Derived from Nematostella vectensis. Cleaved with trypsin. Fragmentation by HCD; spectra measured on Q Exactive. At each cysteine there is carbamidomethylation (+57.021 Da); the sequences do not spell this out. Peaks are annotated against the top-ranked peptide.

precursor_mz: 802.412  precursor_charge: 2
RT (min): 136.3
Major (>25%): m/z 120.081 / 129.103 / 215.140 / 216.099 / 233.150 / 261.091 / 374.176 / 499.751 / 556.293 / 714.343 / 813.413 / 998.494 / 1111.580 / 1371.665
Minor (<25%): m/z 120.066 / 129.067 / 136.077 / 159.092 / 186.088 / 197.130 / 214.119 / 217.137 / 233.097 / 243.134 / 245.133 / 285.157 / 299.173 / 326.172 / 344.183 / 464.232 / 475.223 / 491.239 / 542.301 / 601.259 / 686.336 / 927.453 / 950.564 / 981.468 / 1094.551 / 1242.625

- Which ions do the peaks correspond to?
  261.091 (int ME) | 998.494 (b9) | 499.751 (b9^2+) | 1111.580 (b10) | 215.140 (y2-H2O) | 233.150 (y2) | 1371.665 (b12) | 374.176 (int IME) | 813.413 (b7) | 714.343 (b6) | 556.293 (b10^2+) | 464.232 (b8^2+) | 1242.625 (b11) | 120.066 (y1) | 491.239 (b9-NH3^2+) | 927.453 (b8) | 1094.551 (b10-NH3) | 233.097 (int ME-CO) | 299.173 (int NAI) | 601.259 (b5) | 475.223 (y4-H2O) | 344.183 (y3-H2O) | 217.137 (int IM-CO) | 243.134 (int EL) | 245.133 (int IM) | 214.119 (int VN) | 686.336 (b12^2+) | 285.157 (int VNA) | 186.088 (int NA) | 981.468 (b9-NH3)

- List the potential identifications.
  KNENDIVNAIMELT (confidence 0.99)

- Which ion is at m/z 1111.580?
  Peak m/z 1111.580 -> b10: the first 10 residues (KNENDIVNAI), charge 1+.

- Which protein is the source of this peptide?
  NAC-A/B domain-containing protein (NEMVEDRAFT_v1g240229, A7RRQ8), residues 189 to 202.

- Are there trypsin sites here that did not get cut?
  1: after K1.

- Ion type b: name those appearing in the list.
  b5, b6, b7, b8, b9, b10, b11 and b12.